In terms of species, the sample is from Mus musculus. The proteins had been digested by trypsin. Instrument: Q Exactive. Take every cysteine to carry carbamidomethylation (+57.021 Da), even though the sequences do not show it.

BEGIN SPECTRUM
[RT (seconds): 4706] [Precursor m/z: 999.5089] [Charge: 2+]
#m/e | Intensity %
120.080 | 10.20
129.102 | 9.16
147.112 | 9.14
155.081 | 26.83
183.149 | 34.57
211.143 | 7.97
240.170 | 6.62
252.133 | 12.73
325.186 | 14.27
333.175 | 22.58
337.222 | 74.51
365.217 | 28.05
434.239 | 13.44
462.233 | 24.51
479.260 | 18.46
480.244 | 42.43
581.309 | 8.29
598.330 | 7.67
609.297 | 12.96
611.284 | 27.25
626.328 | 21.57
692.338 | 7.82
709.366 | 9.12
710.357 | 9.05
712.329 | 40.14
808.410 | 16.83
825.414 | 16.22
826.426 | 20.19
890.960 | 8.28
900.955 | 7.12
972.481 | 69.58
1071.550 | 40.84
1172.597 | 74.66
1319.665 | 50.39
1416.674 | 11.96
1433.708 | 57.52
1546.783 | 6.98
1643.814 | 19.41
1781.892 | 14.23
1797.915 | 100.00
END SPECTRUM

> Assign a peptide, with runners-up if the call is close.
EAPGPINFTVFLTMFGEK
Match confidence: firm

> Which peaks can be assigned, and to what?
147.112  y1 +K
333.175  y3 +GE
480.244  y4 +F
611.284  y5 +M
712.329  y6 +T
825.414  y7 +L
972.481  y8 +F
1071.550  y9 +V
1172.597  y10 +T
1319.665  y11 +F
1433.708  y12 +N
1546.783  y13 +I
1797.915  y16 +PGP
129.102  y1-H2O
462.233  y4-H2O
1416.674  y12-NH3
155.081  internal PG
183.149  internal PI-CO
211.143  internal PI
252.133  internal PGP
325.186  internal PIN
365.217  internal PGPI
479.260  internal PGPIN
626.328  internal PGPINF
120.080  imm. F

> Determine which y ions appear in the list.
y1, y3, y4, y5, y6, y7, y8, y9, y10, y11, y12, y13 and y16.

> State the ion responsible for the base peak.
The ion at m/z 1797.915 is y16, corresponding to the last 16 residues (PGPINFTVFLTMFGEK), charge 1+.

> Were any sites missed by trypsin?
None.

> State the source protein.
Myosin regulatory light chain 2, ventricular/cardiac muscle isoform (Myl2, P51667), residues 72 to 89 (not unique: other genes encoding it, 1).